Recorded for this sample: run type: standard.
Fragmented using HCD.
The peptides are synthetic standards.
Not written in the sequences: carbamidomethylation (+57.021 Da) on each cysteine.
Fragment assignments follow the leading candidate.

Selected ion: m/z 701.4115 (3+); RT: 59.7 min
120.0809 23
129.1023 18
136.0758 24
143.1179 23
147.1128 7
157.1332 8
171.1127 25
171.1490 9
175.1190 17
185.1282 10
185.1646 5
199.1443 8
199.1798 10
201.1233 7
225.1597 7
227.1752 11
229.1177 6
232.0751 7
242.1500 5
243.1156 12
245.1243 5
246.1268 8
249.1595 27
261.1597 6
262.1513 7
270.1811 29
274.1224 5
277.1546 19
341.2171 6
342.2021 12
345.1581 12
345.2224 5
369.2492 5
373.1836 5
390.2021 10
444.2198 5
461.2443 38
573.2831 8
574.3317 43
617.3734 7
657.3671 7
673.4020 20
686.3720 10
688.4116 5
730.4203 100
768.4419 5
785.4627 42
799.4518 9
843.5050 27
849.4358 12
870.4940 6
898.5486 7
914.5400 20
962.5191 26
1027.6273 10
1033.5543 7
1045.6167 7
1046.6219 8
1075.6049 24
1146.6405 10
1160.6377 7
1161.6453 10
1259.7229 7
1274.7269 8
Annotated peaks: 136.0758 is Imm-Y | 143.1179 is int LG-CO | 157.1332 is int LA-CO | 171.1127 is int LG | 175.1190 is y1+ | 185.1282 is int LA | 199.1798 is int LL-CO | 201.1233 is int LS | 227.1752 is int LL | 229.1177 is int DL | 242.1500 is int ALG | 245.1243 is y2-NH3+ | 249.1595 is a2+ | 262.1513 is y2+ | 270.1811 is int LGV | 277.1546 is b2+ | 341.2171 is int ALGV | 342.2021 is int DLI | 373.1836 is y3-NH3+ | 444.2198 is y4-NH3+ | 461.2443 is y4+ | 574.3317 is y5+ | 673.4020 is y6+ | 730.4203 is y7+ | 843.5050 is y8+ | 849.4358 is b7+ | 914.5400 is y9+ | 962.5191 is b8+ | 1027.6273 is y10+ | 1075.6049 is b9+ | 1259.7229 is b11+
Best hit: YLLSEKDLILALGVLAQSR
Confidence: 99%
Mods: none
Chemical formula: C96H164N24O28
Theoretical neutral mass: 2101.2147 Da
Precursor error: -1.0 ppm
Explained intensity: 65%
Bonds covered: 12 of 18
Neutral mass: 2101.213 Da